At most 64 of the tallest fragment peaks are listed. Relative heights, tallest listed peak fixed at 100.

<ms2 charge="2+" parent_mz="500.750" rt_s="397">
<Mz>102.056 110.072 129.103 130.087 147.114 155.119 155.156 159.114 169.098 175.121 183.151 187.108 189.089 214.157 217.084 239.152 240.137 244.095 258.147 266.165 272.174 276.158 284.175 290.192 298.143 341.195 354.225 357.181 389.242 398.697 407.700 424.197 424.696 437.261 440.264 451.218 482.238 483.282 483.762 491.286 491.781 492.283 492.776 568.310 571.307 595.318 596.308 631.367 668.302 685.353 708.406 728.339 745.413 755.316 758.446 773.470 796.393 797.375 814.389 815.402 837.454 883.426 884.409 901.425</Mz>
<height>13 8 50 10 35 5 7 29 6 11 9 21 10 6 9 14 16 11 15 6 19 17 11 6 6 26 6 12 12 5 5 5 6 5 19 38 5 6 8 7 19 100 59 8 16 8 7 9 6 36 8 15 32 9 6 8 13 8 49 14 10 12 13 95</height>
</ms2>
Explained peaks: 147.114 (y1+) | 284.175 (y2+) | 341.195 (y3+) | 440.264 (y4+) | 571.307 (y5+) | 685.353 (y6+) | 814.389 (y7+) | 407.700 (y7++) | 901.425 (y8+) | 451.218 (y8++) | 187.108 (b2+) | 129.103 (y1-H2O+) | 130.087 (y1-NH3+) | 266.165 (y2-H2O+) | 796.393 (y7-H2O+) | 797.375 (y7-NH3+) | 398.697 (y7-H2O++) | 883.426 (y8-H2O+) | 884.409 (y8-NH3+) | 169.098 (b2-H2O+) | 298.143 (b3-H2O+) | 159.114 (a2+) | 189.089 (int(SE-CO)) | 217.084 (int(SE)) | 244.095 (int(EN)) | 102.056 (imm E) | 110.072 (imm H)
Putative peptide: VSENMVGHK 0.99
Monoisotopic mass: 999.4808 Da | Explained intensity: 52% | Backbone bonds with an ion: 8 of 8 | Protein: Small ribosomal subunit protein uS19 (rpsS, A0A4P6I3I0) | Protein positions: 62-70 | Neutral mass: 999.485 Da | Order taken from the database: none

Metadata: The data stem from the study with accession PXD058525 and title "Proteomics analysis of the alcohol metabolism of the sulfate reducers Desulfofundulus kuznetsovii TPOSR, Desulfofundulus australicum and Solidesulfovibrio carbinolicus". Conditions of this sample: material: cells; genotype: wild type; treatment: electron donor: ethanol; dose: 20 mM; medium: sulfate basal medium with cobalt and vitamin B12; time: mid-exponential phase. Proteolysis: trypsin. Acquisition: HCD on Orbitrap Exploris 480.